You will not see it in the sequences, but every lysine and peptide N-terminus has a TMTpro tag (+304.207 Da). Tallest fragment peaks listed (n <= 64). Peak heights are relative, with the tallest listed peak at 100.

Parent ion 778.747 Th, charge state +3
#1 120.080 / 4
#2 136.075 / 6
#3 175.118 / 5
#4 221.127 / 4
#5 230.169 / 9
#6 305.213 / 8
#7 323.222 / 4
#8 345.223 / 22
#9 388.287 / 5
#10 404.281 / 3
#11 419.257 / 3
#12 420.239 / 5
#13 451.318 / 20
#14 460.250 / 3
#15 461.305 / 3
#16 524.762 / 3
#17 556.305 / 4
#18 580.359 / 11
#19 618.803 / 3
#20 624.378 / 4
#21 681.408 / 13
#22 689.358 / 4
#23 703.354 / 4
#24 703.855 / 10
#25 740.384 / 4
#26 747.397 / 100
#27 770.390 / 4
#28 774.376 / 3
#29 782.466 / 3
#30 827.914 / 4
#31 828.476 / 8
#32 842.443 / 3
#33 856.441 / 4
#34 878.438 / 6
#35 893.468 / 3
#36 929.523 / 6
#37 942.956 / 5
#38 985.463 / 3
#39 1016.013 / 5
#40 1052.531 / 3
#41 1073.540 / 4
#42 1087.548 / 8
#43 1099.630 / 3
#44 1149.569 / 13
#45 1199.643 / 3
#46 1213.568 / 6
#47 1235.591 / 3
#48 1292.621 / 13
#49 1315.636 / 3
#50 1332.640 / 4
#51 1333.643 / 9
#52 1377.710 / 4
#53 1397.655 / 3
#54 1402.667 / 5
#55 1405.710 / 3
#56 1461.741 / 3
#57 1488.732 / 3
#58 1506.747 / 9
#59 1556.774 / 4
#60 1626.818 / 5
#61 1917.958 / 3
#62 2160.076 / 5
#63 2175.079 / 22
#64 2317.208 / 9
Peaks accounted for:
- y1, 451.32
- y2, 580.36
- y3, 681.41
- y4, 828.48
- y5, 929.52
- y7, 1099.63
- b2, 624.38
- b3, 842.44
- b6, 1235.59
- b7, 1292.62
- b8, 1405.71
- b8 2+, 703.35
- b9, 1506.75
- b9-H2O, 1488.73
- a8, 1377.71
- F immonium, 120.08
- Y immonium, 136.08
- intact tag, 305.21
Likeliest peptide: YRW(+31.99)TEYGLTFTEK [90%]
PTMs: dioxidation on W3
Calculated mass: 2333.2189 Da
Intensity explained: 27%
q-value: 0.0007
Protein: Non-selective voltage-gated ion channel VDAC1 (Vdac1, Q60932)
Protein's organism: Mus musculus

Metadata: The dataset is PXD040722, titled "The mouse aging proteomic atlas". Sample source (organism): Mus musculus. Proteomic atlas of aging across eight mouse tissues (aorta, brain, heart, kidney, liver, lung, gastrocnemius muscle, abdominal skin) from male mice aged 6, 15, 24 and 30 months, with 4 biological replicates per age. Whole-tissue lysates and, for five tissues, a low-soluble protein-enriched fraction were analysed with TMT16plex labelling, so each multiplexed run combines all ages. Sample details: strain: C57BL/6J; genotype: wild type; mixed in run: ages 6, 15, 24 and 30 months. Proteolysis was carried out with trypsin. Spectra were acquired on Orbitrap Fusion Lumos.